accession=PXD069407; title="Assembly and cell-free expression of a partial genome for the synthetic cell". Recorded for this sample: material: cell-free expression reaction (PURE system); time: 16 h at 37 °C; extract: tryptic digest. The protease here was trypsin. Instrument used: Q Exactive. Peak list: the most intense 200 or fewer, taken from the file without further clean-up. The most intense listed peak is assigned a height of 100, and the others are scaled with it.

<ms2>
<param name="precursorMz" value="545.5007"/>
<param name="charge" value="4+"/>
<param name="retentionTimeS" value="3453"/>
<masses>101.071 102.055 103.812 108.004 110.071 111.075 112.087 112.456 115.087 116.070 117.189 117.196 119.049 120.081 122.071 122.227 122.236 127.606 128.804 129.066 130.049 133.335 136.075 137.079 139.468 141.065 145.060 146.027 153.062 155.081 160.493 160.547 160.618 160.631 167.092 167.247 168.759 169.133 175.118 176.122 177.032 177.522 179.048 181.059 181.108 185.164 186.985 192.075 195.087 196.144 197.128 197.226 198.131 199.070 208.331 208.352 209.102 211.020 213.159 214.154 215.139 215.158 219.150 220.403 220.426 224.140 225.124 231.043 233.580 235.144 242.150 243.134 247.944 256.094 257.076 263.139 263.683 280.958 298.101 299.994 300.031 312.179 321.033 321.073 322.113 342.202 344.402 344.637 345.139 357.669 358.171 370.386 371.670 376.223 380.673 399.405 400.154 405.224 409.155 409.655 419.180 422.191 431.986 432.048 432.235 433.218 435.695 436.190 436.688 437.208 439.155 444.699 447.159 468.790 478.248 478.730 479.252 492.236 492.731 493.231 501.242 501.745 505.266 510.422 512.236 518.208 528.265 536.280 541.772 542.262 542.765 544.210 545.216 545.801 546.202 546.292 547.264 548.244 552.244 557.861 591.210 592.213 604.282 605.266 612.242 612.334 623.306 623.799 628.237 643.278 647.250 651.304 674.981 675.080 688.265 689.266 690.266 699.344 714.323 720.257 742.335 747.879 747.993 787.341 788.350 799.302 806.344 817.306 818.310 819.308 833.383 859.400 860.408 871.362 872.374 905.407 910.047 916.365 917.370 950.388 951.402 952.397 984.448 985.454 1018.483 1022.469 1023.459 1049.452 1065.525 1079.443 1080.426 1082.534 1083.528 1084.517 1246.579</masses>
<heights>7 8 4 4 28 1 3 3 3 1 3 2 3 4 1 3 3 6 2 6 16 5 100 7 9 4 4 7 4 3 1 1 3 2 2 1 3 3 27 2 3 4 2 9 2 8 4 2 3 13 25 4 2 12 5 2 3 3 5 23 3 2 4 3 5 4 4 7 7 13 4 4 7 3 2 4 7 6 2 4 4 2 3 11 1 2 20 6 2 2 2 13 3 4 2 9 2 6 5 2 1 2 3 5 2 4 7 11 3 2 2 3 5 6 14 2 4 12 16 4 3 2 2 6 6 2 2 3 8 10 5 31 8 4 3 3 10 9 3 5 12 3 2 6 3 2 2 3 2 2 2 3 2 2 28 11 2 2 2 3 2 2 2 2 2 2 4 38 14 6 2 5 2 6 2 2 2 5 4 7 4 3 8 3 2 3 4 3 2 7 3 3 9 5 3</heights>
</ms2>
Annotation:
- imm. Y, 136.075
- y4, 817.306
- imm. H, 110.071
- y1, 175.118
- int(VP), 197.128
- a2, 214.154
- b9-NH3++, 492.731
- y4 M+1, 818.310
- int(VY-CO), 235.144
- b9-H2O++, 492.236
- b8-NH3++, 436.190
- b10-NH3++, 542.262
- b5-H2O, 547.264
- b5-NH3, 548.244
- b10-NH3, 1083.528
- imm. E, 102.055
- int(LV-CO), 185.164
- b10-H2O++, 541.772
- b9-NH3, 984.448
- y6, 1079.443
- b8-H2O++, 435.695
- a1, 101.071
- imm. Y M+1, 137.079
- b8-NH3, 871.362
- b6-NH3, 605.266
- y4 M+2, 819.308
- y5, 916.365
- b10-NH3++ M+1, 542.765
- y4++, 409.155
- int(LV), 213.159
- b9-NH3++ M+1, 493.231
- int(EL), 243.134
- b2-H2O, 224.140
- b2, 242.150
- b4-NH3, 433.218
- int(LVY), 376.223
- y5 M+1, 917.370
- b2-NH3, 225.124
- int(VY), 263.139
- b9++, 501.242
- b8-NH3++ M+1, 436.688
- int(EL-CO), 215.139
- b9-NH3 M+1, 985.454
- y3, 720.257
- imm. R-NH3, 112.087
- b8++, 444.699
- int(AH), 209.102
- b7-NH3++, 371.670
- b11-NH3, 1246.579
- b11-NH3++, 623.799
- int(GH), 195.087
- int(VP-CO), 169.133
- b10-H2O, 1082.534
- y2, 312.179
- int(VP) M+1, 198.131
- b4-H2O, 432.235
- int(DGHE), 439.155
- b6-H2O, 604.282
- int(GH-CO), 167.092
- a2 M+1, 215.158
- int(ELV), 342.202
- int(AH-CO), 181.108
- y1 M+1, 176.122
- b11-H2O++, 623.306
- b9++ M+1, 501.745
- b7-NH3, 742.335
- int(ELVY), 505.266
- y4++ M+1, 409.655
- imm. H M+1, 111.075
Call: QLAHDGHELVYVPC(gsh)HR
ID confidence: 0.90
Modifications: glutathionylation on C14
Molecular formula: C92H139N29O29S2
Calculated monoisotopic mass: 2177.9735 Da
Share of listed intensity explained: 49%
Bonds covered: 9 of 15
Protein: Glycerol-3-phosphate acyltransferase (plsB, P58130)
Observed mass: 2177.974 Da